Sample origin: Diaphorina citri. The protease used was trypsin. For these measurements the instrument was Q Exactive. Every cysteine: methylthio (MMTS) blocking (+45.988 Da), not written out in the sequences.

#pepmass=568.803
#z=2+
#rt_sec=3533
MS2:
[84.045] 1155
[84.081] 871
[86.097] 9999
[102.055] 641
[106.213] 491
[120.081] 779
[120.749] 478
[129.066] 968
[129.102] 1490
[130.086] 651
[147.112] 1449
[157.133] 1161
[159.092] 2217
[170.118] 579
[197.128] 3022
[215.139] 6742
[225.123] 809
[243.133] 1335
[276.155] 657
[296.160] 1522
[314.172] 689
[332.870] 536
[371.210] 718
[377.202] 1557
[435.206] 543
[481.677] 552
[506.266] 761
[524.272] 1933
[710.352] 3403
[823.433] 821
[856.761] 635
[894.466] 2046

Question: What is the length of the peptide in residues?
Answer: Residues: 9.

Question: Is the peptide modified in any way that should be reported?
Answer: No.

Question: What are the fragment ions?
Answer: 147.11 y1, 276.16 y2, 377.20 y3, 524.27 y4, 710.35 y5, 823.43 y6, 894.47 y7, 243.13 b2, 314.17 b3, 129.10 y1-H2O, 130.09 y1-NH3, 506.27 y4-H2O, 225.12 b2-H2O, 296.16 b3-H2O, 102.06 a1, 215.14 a2, 84.05 imm E-H2O, 84.08 imm K-NH3, 86.10 imm L/I, 120.08 imm F, 159.09 imm W

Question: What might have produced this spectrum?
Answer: EIALWFTEK
Certainty: confident

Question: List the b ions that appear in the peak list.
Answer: b2 and b3.

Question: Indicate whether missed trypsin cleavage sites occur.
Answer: Zero missed sites.

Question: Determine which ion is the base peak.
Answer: Peak m/z 86.097 -> imm L/I: the immonium ion of leucine or isoleucine.